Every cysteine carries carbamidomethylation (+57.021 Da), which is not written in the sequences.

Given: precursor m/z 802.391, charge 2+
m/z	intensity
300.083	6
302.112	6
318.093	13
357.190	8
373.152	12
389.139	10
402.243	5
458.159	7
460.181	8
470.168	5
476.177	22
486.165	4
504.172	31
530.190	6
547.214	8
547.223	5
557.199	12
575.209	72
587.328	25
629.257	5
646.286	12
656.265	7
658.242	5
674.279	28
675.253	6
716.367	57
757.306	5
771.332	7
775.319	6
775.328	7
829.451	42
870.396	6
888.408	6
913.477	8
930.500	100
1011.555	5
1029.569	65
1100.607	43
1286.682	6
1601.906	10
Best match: DSDWAVTLENANLR
Certainty: confident
Chemical formula: C68H106N20O25; Explained intensity: 89%; Protein: Stalk cross-band protein StpB (stpB, A0A0H3CAY8); Taxon: Caulobacter vibrioides; Measured neutral mass: 1602.767 Da; Order taken from the database: D1-D3, N10-A11, N12-R14
What each peak is: {"b3-H2O": 300.083, "internal DW": 302.112, "b3": 318.093, "internal WAV": 357.190, "internal DWA": 373.152, "y3": 402.243, "internal SDWA": 460.181, "a4": 476.177, "b4-H2O": 486.165, "b4": 504.172, "a5": 547.214, "b5-H2O": 557.199, "b5": 575.209, "y5": 587.328, "a6": 646.286, "b6-H2O": 656.265, "b6": 674.279, "y6": 716.367, "b7": 775.328, "y7": 829.451, "b8-H2O": 870.396, "b8": 888.408, "y8-NH3": 913.477, "y8": 930.500, "y9-H2O": 1011.555, "y9": 1029.569, "y10": 1100.607, "y11": 1286.682}

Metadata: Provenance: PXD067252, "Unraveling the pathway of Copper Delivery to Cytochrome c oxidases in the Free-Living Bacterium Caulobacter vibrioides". Derived from Caulobacter vibrioides NA1000. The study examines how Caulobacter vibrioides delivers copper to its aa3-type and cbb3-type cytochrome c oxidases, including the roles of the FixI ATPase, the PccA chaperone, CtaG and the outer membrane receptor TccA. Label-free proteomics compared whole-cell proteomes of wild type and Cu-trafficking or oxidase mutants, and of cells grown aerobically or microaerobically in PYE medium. Sample details: strain: NA1000; material: whole cells. Digest: trypsin. Analysis was carried out on timsTOF Pro.